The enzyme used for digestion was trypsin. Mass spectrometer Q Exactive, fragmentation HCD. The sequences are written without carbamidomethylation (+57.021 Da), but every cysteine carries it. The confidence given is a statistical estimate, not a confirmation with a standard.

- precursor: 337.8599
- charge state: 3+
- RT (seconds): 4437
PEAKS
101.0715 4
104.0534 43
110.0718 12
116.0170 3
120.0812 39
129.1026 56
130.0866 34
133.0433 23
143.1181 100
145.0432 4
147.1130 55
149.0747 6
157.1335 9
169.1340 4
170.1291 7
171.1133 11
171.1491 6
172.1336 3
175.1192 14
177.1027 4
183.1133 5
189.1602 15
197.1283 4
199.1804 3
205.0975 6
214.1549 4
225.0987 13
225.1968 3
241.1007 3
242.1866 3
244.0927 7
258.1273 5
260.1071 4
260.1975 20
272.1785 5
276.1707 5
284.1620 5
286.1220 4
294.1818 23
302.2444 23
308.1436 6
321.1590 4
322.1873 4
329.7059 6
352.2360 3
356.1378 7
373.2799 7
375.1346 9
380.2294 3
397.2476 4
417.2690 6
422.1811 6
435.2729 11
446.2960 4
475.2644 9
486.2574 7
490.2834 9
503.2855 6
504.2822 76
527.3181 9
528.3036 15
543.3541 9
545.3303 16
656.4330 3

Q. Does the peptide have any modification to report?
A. None to report.

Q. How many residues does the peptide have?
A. Number of residues: 9.

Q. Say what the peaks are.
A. 104.0534 (immonium M), 110.0718 (immonium H), 129.1026 (y1-H2O), 130.0866 (y1-NH3), 147.1130 (y1), 242.1866 (y2-H2O), 260.1975 (y2), 272.1785 (y5(2+)), 284.1620 (internal-PSV), 294.1818 (y8(3+)), 356.1378 (b3), 397.2476 (y7(2+)), 446.2960 (y4), 543.3541 (y5), 656.4330 (y6)

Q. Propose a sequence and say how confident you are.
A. MSHIPSVIK (99%)